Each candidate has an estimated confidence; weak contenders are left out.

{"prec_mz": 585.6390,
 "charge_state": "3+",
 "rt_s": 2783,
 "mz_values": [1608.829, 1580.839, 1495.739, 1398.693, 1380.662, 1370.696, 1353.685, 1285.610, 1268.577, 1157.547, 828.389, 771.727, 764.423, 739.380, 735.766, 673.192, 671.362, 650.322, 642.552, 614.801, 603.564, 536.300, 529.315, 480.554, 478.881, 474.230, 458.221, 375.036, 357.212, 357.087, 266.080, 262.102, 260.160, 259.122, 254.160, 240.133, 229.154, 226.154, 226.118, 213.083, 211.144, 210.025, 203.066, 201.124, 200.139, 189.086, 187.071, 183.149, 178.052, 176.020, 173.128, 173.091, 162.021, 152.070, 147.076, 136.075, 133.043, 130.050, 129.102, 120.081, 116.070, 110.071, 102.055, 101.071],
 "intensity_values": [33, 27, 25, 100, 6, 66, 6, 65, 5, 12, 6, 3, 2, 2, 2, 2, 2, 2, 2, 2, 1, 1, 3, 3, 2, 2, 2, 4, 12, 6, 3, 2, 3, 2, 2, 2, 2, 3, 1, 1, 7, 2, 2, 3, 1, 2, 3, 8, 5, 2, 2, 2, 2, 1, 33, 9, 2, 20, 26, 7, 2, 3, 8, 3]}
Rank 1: RPSSREDSLEAGLPLQ
Estimated probability: 99%
Mods: none
Theoretical neutral mass: 1753.8959 Da
Intensity explained: 78%
Backbone bonds with an ion: 9 of 15
Measured neutral mass: 1753.895 Da
Stretches of unproven order: R1-P2, S3-D7, L9-E10
Peak identities: imm. Q 101.07; imm. E 102.06; y1-NH3 130.05; y1 147.08; internal SL-CO 173.13; internal LP-CO 183.15; internal SL 201.12; internal DS 203.07; internal LP 211.14; b2 254.16; y2 260.16; y3 357.21; b8++ 458.22; b11++ 614.80; b14-H2O++ 739.38; b7 828.39; b10 1157.55; b12-NH3 1268.58; b12 1285.61; a13 1370.70; b13-H2O 1380.66; b13 1398.69; b14 1495.74; a15 1580.84; b15 1608.83

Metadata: Organisms in this study: Homo sapiens and Mus musculus. Peptides analyzed as is, no protease digest. Which instrument? Q Exactive.